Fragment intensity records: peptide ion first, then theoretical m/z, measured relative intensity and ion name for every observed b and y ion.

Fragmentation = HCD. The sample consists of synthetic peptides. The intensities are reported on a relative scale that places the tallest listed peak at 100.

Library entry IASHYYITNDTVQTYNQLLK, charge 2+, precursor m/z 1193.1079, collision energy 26
260.197 : 12 [y2]
373.281 : 16 [y3]
409.219 : 35 [b4]
501.340 : 11 [y4]
572.283 : 84 [b5]
615.382 : 27 [y5]
735.346 : 81 [b6]
778.446 : 19 [y6]
848.430 : 100 [b7]
879.493 : 32 [y7]
949.478 : 26 [b8]
1006.971 : 15 [b17++]
1007.552 : 55 [y8]
1057.531 : 36 [y17++]
1063.521 : 43 [b9]
1101.047 : 46 [y18++]
1106.620 : 14 [y9]
1136.566 : 5 [y19++]
1178.548 : 32 [b10]
1207.668 : 28 [y10]
1279.595 : 11 [b11]
1322.695 : 19 [y11]
1378.664 : 26 [b12]
1436.738 : 23 [y12]
1506.722 : 12 [b13]
1537.786 : 51 [y13]
1607.770 : 3 [b14]
1650.870 : 20 [y14]
1813.933 : 11 [y15]
1976.996 : 4 [y16]

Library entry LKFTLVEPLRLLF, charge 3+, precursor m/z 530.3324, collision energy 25
166.086 : 31 [y1]
242.186 : 6 [b2]
279.170 : 7 [y2]
302.197 : 2 [b5++]
351.731 : 5 [b6++]
379.750 : 88 [y6++]
389.255 : 2 [b3]
416.252 : 10 [b7++]
444.271 : 2 [y7++]
490.302 : 5 [b4]
548.355 : 5 [y4]
599.371 : 5 [b10++]
603.386 : 29 [b5]
655.913 : 11 [b11++]
661.440 : 6 [y5]
702.455 : 25 [b6]
712.455 : 15 [b12++]
738.453 : 2 [y12++]
758.492 : 100 [y6]
831.497 : 11 [b7]
887.535 : 17 [y7]
986.603 : 1 [y8]

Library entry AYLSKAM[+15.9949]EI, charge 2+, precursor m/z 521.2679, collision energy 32
132.102 : 16 [y1]
235.108 : 81 [b2]
261.145 : 4 [y2]
348.192 : 5 [b3]
404.218 : 3 [y7++]
408.180 : 12 [y3]
479.217 : 8 [y4]
607.312 : 22 [y5]
634.356 : 4 [b6]
694.344 : 94 [y6]
781.391 : 4 [b7]
807.428 : 100 [y7]
910.434 : 6 [b8]
970.491 : 5 [y8]

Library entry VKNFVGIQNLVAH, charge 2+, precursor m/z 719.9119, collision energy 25
156.077 : 66 [y1]
227.114 : 52 [y2]
228.171 : 49 [b2]
326.182 : 15 [y3]
342.214 : 19 [b3]
439.266 : 5 [y4]
475.775 : 2 [y9++]
489.282 : 27 [b4]
553.309 : 12 [y5]
557.324 : 3 [b10++]
588.350 : 45 [b5]
606.330 : 3 [y11++]
642.377 : 3 [b12++]
645.372 : 6 [b6]
670.378 : 37 [y12++]
681.368 : 23 [y6]
758.456 : 15 [b7]
794.452 : 10 [y7]
851.473 : 100 [y8]
886.515 : 7 [b8]
950.542 : 47 [y9]
1097.610 : 26 [y10]
1113.641 : 10 [b10]
1211.653 : 68 [y11]
1283.747 : 31 [b12]

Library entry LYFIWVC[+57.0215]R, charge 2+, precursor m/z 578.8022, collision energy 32
175.119 : 7 [y1]
277.155 : 45 [b2]
335.150 : 5 [y2]
424.223 : 14 [b3]
434.218 : 15 [y3]
620.297 : 77 [y4]
733.381 : 47 [y5]
880.450 : 100 [y6]
1043.513 : 15 [y7]

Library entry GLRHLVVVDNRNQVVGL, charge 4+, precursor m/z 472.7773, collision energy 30
132.102 : 72 [y1]
171.113 : 8 [b2]
189.123 : 75 [y2]
232.640 : 2 [b4++]
288.192 : 6 [y3]
289.182 : 17 [b5++]
327.214 : 3 [b3]
338.716 : 59 [b6++]
388.250 : 43 [b7++]
420.583 : 8 [b11+++]
437.785 : 14 [b8++]
458.597 : 6 [b12+++]
464.273 : 32 [b4]
495.298 : 9 [b9++]
501.283 : 62 [b13+++]
534.306 : 4 [b14+++]
573.332 : 2 [y15+++]
577.357 : 18 [b5]
629.362 : 5 [y6]
630.370 : 4 [b11++]
676.425 : 21 [b6]
687.392 : 17 [b12++]
751.421 : 100 [b13++]
775.494 : 9 [b7]
800.955 : 56 [b14++]
989.589 : 6 [b9]

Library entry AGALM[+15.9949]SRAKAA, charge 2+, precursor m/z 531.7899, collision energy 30
129.066 : 11 [b2]
161.092 : 16 [y2]
200.103 : 37 [b3]
289.187 : 8 [y3]
313.187 : 16 [b4]
360.224 : 3 [y4]
375.700 : 5 [y7++]
432.242 : 37 [y8++]
451.747 : 66 [b9++]
460.222 : 8 [b5]
467.761 : 32 [y9++]
487.266 : 100 [b10++]
496.271 : 53 [y10++]
516.325 : 5 [y5]
603.357 : 29 [y6]
750.393 : 42 [y7]
774.393 : 18 [b8]
863.477 : 11 [y8]
902.488 : 13 [b9]
934.514 : 3 [y9]

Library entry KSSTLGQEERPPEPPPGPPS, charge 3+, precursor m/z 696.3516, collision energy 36
106.050 : 2 [y1]
203.103 : 67 [y2]
216.134 : 4 [b2]
300.155 : 100 [y3]
357.177 : 5 [y4]
454.230 : 9 [y5]
517.298 : 6 [b5]
551.282 : 12 [y6]
558.786 : 12 [b10++]
574.320 : 4 [b6]
607.312 : 6 [b11++]
648.335 : 21 [y7]
655.839 : 4 [b12++]
702.378 : 4 [b7]
720.360 : 88 [b13++]
768.886 : 34 [b14++]
817.413 : 17 [b15++]
831.421 : 4 [b8]
865.939 : 3 [b16++]
894.450 : 94 [b17++]
942.976 : 2 [b18++]
960.463 : 3 [b9]
1116.564 : 5 [b10]
1439.713 : 5 [b13]